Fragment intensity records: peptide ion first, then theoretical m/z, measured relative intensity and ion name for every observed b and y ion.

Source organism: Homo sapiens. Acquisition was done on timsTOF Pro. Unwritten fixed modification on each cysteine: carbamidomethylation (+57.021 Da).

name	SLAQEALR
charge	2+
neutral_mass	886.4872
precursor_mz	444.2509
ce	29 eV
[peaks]
[272.160]=29 "b3"
[359.240]=44 "y3"
[488.283]=36 "y4"
[600.299]=24 "b6"
[616.341]=24 "y5"
[687.378]=100 "y6"
[800.462]=16 "y7"

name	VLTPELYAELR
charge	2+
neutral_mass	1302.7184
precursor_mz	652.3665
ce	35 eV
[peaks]
[213.160]=3 "b2"
[288.203]=5 "y2"
[314.207]=8 "b3"
[411.260]=2 "b4"
[417.246]=6 "y3"
[488.283]=16 "y4"
[540.303]=1 "b5"
[651.346]=47 "y5"
[653.387]=1 "b6"
[764.430]=38 "y6"
[816.450]=1 "b7"
[887.487]=1 "b8"
[893.473]=38 "y7"
[990.525]=100 "y8"
[1016.530]=1 "b9"
[1091.573]=29 "y9"
[1204.657]=4 "y10"

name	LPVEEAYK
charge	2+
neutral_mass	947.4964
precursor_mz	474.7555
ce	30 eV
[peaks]
[310.176]=22 "y2"
[310.213]=36 "b3"
[381.213]=78 "y3"
[439.255]=25 "b4"
[510.256]=32 "y4"
[639.298]=100 "y5"
[639.335]=18 "b6"
[738.367]=28 "y6"
[802.398]=38 "b7"
[835.420]=41 "y7"

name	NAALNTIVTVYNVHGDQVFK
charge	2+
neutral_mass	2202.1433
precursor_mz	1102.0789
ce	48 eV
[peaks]
[257.124]=43 "b3"
[370.208]=84 "b4"
[484.251]=93 "b5"
[521.308]=100 "y4"
[585.299]=56 "b6"
[636.335]=56 "y5"
[693.357]=56 "y6"
[698.383]=41 "b7"
[797.452]=77 "b8"
[830.416]=73 "y7"
[898.499]=76 "b9"
[1043.527]=66 "y9"
[1160.631]=23 "b11"
[1206.590]=73 "y10"
[1305.659]=72 "y11"
[1505.775]=37 "y13"

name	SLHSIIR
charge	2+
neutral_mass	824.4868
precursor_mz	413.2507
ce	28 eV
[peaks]
[338.182]=16 "b3"
[401.287]=3 "y3"
[425.214]=9 "b4"
[488.319]=100 "y4"
[538.298]=4 "b5"
[625.378]=21 "y5"

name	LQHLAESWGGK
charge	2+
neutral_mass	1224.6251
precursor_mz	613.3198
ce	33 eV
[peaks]
[261.156]=67 "y3"
[379.209]=70 "b3"
[534.267]=58 "y5"
[663.310]=42 "y6"
[734.347]=63 "y7"
[779.405]=100 "b7"
[847.431]=46 "y8"
[965.484]=44 "b8"
[984.490]=32 "y9"

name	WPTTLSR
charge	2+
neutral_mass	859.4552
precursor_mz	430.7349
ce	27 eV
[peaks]
[262.151]=28 "y2"
[375.235]=9 "y3"
[476.283]=52 "y4"
[577.330]=42 "y5"
[674.383]=100 "y6"

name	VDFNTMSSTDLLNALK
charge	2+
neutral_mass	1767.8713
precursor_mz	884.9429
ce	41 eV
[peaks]
[476.214]=79 "b4"
[558.361]=14 "y5"
[577.262]=100 "b5"
[671.445]=85 "y6"
[708.302]=83 "b6"
[786.472]=48 "y7"
[882.366]=70 "b8"
[887.520]=73 "y8"
[974.552]=71 "y9"
[1061.584]=83 "y10"
[1192.624]=60 "y11"
[1211.525]=49 "b11"
[1407.715]=12 "y13"

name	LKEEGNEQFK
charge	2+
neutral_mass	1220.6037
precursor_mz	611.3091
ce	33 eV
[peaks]
[294.181]=60 "y2"
[371.229]=42 "b3"
[422.240]=43 "y3"
[500.271]=56 "b4"
[551.282]=59 "y4"
[665.325]=63 "y5"
[722.347]=76 "y6"
[800.378]=25 "b7"
[851.389]=100 "y7"
[928.437]=50 "b8"
[980.432]=77 "y8"
[1108.527]=27 "y9"

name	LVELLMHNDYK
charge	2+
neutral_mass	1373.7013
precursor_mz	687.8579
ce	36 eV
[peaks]
[213.160]=100 "b2"
[310.176]=34 "y2"
[342.202]=52 "b3"
[455.286]=35 "b4"
[539.246]=50 "y4"
[568.370]=47 "b5"
[676.305]=45 "y5"
[807.345]=67 "y6"
[920.429]=44 "y7"
[950.513]=31 "b8"
[1033.514]=46 "y8"
[1065.540]=23 "b9"
[1162.556]=58 "y9"

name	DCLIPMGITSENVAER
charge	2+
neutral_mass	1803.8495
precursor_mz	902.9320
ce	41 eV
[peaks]
[276.065]=85 "b2"
[389.149]=100 "b3"
[474.267]=37 "y4"
[502.233]=86 "b4"
[588.310]=39 "y5"
[599.286]=37 "b5"
[787.348]=67 "b7"
[804.385]=22 "y7"
[905.432]=77 "y8"
[1018.516]=24 "y9"
[1075.538]=78 "y10"
[1206.578]=42 "y11"
[1303.631]=65 "y12"
[1416.715]=39 "y13"
[1430.665]=27 "b13"

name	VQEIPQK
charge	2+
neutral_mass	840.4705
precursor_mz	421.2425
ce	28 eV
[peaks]
[275.171]=41 "y2"
[357.177]=53 "b3"
[372.224]=100 "y3"
[470.261]=33 "b4"
[485.308]=13 "y4"
[614.351]=40 "y5"
[742.409]=63 "y6"

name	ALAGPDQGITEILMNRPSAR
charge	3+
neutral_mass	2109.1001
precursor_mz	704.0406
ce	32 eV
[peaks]
[644.346]=61 "y11^2"
[710.347]=51 "b8"
[729.398]=82 "y13^2"
[793.428]=68 "y14^2"
[850.941]=86 "y15^2"
[899.467]=100 "y16^2"
[927.978]=76 "y17^2"
[963.497]=60 "y18^2"

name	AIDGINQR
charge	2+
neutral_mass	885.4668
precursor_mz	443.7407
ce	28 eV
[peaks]
[303.178]=52 "y2"
[417.220]=40 "y3"
[530.305]=36 "y4"
[587.326]=33 "y5"
[702.353]=100 "y6"
[815.437]=37 "y7"